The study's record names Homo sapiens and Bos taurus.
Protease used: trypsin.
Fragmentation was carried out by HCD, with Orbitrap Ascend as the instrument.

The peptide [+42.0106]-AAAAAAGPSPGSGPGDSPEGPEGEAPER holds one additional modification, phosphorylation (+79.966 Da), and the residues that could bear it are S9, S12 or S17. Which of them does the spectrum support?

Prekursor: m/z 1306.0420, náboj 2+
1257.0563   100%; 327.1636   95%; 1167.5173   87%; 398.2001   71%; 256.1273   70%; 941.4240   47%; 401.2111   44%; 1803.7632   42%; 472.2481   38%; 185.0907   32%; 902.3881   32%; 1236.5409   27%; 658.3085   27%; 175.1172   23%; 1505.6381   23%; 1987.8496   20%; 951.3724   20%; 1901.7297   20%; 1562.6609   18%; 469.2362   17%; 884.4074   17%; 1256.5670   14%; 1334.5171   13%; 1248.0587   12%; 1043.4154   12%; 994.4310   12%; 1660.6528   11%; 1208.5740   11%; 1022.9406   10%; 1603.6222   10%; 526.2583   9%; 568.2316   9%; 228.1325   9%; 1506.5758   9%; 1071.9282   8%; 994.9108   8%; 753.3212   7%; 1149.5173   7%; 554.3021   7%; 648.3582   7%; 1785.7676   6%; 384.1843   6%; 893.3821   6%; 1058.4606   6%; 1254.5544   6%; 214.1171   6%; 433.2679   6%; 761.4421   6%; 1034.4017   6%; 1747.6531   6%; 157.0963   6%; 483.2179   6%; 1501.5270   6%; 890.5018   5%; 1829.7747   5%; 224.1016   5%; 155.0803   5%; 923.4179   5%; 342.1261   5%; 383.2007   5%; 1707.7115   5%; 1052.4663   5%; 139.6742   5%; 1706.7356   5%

ion(s): y(12) at 1334.5171, y(14) at 1506.5758 and y(15) at 1603.6222 | fits: S17 | does not fit: S12. What is seen for y(19)²⁺ at 951.3724, y(12) at 1334.5171 and y(19) at 1901.7297 fits S17 and does not fit S9. The position is S17, as in [+42.0106]-AAAAAAGPSPGSGPGDS[+79.9663]PEGPEGEAPER.

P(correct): 0.99
Peak identities:
175.1172  y(1)
401.2111  y(3)
472.2481  y(4)
658.3085  y(6)
884.4074  y(8)
941.4240  y(9)
1167.5173  y(11)
1334.5171  y(12)
1506.5758  y(14)
1603.6222  y(15)
1747.6531  y(17)
1901.7297  y(19)
951.3724  y(19)²⁺
1043.4154  y(21)²⁺
1071.9282  y(22)²⁺
185.0907  b(2)
256.1273  b(3)
327.1636  b(4)
398.2001  b(5)
469.2362  b(6)
526.2583  b(7)
383.2007  y(3)-H2O
384.1843  y(3)-NH3
923.4179  y(9)-H2O
1052.4663  y(10)-H2O
1149.5173  y(11)-H2O
1236.5409  y(12)-H3PO4
1505.6381  y(15)-H3PO4
753.3212  y(15)-H3PO4²⁺
1562.6609  y(16)-H3PO4
1803.7632  y(19)-H3PO4
902.3881  y(19)-H3PO4²⁺
1987.8496  y(21)-H3PO4
994.4310  y(21)-H3PO4²⁺
1034.4017  y(21)-H2O²⁺
1022.9406  y(22)-H3PO4²⁺
1058.4606  y(23)-H3PO4²⁺
157.0963  a(2)
228.1325  a(3)
1257.0563  p-H3PO4²⁺
155.0803  internal GP
214.1171  internal AAA
483.2179  internal PSPGSG